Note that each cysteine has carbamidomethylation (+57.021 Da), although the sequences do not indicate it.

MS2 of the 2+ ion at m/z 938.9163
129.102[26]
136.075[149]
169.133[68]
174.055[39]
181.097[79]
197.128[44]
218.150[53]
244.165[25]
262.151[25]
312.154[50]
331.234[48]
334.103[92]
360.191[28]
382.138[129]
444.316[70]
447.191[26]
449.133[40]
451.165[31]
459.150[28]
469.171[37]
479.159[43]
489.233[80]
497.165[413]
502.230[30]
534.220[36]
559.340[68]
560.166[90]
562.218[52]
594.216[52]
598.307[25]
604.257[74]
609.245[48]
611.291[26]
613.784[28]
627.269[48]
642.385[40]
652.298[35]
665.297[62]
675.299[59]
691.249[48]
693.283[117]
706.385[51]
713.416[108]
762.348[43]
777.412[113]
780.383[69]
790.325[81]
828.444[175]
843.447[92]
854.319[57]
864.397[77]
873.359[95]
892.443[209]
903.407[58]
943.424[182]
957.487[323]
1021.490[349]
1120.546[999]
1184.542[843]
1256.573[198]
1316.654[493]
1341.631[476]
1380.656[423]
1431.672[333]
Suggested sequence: YW(+31.99)DPVYEDAM(+15.99)DLIAK (very likely)
Elemental formula: C85H121N17O29S; Calculated monoisotopic mass: 1875.8237 Da; Intensity explained: 62%; Neutral mass: 1875.818 Da
Peaks accounted for: y_2 (218.150); y_3 (331.234); y_4 (444.316); y_5 (559.340); y_6 (706.385); y_7 (777.412); y_8 (892.443); y_9 (1021.490); y_10 (1184.542); y_12 (1380.656); b_2 (382.138); b_3 (497.165); b_4 (594.216); b_5 (693.283); y_1-H2O (129.102); y_7-CH4SO (713.416); y_8-CH4SO (828.444); y_9-CH4SO (957.487); y_10-CH4SO (1120.546); b_3-H2O (479.159); a_3 (469.171); int DPV (312.154); int DAM(+15.99) (334.103); int PVY (360.191); int AM(+15.99)DL (447.191); int DAM(+15.99)D (449.133); int PVYE (489.233); int PVYED (604.257); int PVYEDA (675.299); Imm-Y (136.075)

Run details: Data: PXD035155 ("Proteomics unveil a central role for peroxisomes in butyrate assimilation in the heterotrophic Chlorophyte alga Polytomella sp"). Sample origin: Polytomella sp. SAG 198.80. Experimental condition: strain: SAG 198.80; material: cells; medium: HBP medium with butyrate (1 gC/L); time: exponential growth phase. Proteolysis: trypsin. The spectra were recorded on Q Exactive HF.